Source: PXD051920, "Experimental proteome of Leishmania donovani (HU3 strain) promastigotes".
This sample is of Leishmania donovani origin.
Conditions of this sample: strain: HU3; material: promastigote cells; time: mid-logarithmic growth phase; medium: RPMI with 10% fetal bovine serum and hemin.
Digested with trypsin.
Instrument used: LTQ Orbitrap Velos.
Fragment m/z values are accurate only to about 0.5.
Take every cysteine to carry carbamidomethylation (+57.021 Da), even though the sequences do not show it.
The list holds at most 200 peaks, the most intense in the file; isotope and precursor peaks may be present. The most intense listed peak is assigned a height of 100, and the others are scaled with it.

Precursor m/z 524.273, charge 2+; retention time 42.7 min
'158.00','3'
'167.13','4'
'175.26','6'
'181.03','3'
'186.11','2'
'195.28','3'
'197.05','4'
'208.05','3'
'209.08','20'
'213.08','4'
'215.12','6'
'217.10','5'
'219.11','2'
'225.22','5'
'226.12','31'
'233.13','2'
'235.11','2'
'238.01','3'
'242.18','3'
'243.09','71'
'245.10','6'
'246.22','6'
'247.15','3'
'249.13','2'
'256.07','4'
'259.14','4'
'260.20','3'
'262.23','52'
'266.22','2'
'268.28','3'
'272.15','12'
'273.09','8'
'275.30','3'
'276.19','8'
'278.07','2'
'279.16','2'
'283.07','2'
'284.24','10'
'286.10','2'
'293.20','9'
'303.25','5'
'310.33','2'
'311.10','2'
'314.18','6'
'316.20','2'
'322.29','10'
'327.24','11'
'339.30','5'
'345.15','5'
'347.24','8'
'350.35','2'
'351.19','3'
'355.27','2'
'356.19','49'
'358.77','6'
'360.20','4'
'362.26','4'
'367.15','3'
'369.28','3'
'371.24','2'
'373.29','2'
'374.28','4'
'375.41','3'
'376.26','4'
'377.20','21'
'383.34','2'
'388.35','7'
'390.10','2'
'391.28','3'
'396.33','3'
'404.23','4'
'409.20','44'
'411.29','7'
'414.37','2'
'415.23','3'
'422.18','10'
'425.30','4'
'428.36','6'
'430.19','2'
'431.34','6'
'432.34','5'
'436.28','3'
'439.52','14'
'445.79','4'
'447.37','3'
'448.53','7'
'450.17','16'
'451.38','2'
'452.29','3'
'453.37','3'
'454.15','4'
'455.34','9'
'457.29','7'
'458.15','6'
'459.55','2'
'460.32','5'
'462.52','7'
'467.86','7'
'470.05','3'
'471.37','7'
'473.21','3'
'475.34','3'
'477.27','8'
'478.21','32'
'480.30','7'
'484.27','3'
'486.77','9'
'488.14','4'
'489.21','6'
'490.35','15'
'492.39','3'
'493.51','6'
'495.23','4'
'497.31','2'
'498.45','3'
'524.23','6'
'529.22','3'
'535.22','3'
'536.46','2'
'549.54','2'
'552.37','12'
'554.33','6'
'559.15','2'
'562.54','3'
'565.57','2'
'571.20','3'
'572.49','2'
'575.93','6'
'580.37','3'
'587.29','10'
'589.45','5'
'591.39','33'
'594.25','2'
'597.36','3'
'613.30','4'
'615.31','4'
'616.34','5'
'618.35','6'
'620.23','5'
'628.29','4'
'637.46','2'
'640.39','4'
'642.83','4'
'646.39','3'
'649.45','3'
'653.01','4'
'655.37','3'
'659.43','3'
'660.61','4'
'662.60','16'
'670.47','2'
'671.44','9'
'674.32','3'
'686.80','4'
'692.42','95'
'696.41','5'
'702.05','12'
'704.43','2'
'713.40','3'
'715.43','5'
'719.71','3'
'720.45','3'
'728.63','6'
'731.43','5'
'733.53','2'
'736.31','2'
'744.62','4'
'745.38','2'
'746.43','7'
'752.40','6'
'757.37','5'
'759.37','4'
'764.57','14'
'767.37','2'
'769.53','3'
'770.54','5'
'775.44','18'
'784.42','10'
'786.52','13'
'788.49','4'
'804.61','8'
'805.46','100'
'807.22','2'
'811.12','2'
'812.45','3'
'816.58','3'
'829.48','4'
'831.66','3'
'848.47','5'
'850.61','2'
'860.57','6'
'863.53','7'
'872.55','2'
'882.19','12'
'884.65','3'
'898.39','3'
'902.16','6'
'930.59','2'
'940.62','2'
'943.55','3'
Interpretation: NQITITN[Deamidated]DK (prob. 99%)
Mods: deamidation on N7; Chemical formula: C43H74N12O18; Explained intensity: 37%; Bond coverage: 6 of 8; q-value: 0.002
Explained peaks: 215.12 -> a2 | 226.12 -> b2-NH3 | 243.09 -> b2 | 262.23 -> y2 | 356.19 -> b3 | 377.20 -> y3 | 457.29 -> b4 | 478.21 -> y4 | 552.37 -> b5-H2O | 591.39 -> y5 | 671.44 -> b6 | 692.42 -> y6 | 786.52 -> b7 | 805.46 -> y7